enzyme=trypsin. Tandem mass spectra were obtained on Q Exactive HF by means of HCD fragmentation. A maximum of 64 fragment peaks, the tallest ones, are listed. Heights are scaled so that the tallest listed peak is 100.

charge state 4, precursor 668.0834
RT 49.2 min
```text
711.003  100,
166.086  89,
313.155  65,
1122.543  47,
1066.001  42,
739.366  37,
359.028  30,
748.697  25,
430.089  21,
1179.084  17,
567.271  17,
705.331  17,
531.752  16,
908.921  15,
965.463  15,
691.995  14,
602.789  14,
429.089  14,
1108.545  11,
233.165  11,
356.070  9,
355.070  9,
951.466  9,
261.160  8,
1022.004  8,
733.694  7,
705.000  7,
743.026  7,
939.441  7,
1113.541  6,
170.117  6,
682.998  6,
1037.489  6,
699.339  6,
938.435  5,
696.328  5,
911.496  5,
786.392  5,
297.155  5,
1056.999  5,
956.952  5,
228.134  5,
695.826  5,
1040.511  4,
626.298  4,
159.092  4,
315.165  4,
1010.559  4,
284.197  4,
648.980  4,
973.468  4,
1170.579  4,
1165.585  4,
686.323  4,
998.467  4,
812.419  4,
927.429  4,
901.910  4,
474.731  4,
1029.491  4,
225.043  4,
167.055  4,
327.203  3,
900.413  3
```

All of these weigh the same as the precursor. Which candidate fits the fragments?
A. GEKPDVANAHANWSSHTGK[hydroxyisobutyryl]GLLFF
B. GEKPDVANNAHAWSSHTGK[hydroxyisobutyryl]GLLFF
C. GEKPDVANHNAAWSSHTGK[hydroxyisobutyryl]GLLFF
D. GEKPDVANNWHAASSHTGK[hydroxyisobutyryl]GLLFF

C. Number of matched b and y ions: 14 for A, 15 for B, 17 for C and 13 for D.

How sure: probable
Annotated peaks: 159.092 imm. W, 166.086 y1, 233.165 LF-CO internal, 261.160 LF internal, 284.197 GLL internal, 297.155 b3-H2O, 313.155 y2, 315.165 b3, 474.731 b9^2, 531.752 b10^2, 567.271 b11^2, 602.789 b12^2, 691.995 b19^3, 695.826 b13^2, 696.328 b13^2 13C, 711.003 b20^3, 748.697 b21^3, 786.392 b22^3, 901.910 b17^2, 1037.489 b19^2, 1056.999 b20-H2O^2, 1066.001 b20^2, 1113.541 b21-H2O^2, 1122.543 b21^2, 1170.579 b22-NH3^2, 1179.084 b22^2